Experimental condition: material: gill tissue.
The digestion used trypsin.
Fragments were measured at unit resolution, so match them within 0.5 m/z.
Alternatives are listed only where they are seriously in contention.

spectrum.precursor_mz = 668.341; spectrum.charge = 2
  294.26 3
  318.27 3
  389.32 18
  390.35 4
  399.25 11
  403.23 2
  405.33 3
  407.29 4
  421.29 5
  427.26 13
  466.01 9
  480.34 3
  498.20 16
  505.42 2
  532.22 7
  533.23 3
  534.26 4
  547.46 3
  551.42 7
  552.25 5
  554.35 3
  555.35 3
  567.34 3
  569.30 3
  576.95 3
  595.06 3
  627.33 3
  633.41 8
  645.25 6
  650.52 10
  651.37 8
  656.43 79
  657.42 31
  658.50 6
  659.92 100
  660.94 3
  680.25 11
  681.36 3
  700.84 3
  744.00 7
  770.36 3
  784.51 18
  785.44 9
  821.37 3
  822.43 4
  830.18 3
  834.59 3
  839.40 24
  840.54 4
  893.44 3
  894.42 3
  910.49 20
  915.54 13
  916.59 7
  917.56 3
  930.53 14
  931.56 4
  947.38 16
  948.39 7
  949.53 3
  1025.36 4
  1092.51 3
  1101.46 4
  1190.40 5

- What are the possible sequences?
  FSGEMQPGITLR, very strong

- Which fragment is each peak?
  389.32 y3 | 390.35 y3 isotope | 403.23 b4-H2O | 421.29 b4 | 534.26 b5-H2O | 551.42 y10++ | 552.25 b5 | 656.43 y6 | 657.42 y6 isotope | 680.25 b6 | 681.36 b6 isotope | 784.51 y7 | 785.44 y7 isotope | 915.54 y8 | 916.59 y8 isotope | 930.53 b9-NH3 | 931.56 b9-NH3 isotope | 947.38 b9 | 948.39 b9 isotope

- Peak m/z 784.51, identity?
  m/z 784.51 is assigned as y7, that is, the last 7 residues (QPGITLR), charge 1+.

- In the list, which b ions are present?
  b4, b5, b6 and b9.

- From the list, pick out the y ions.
  y3, y6, y7, y8 and y10.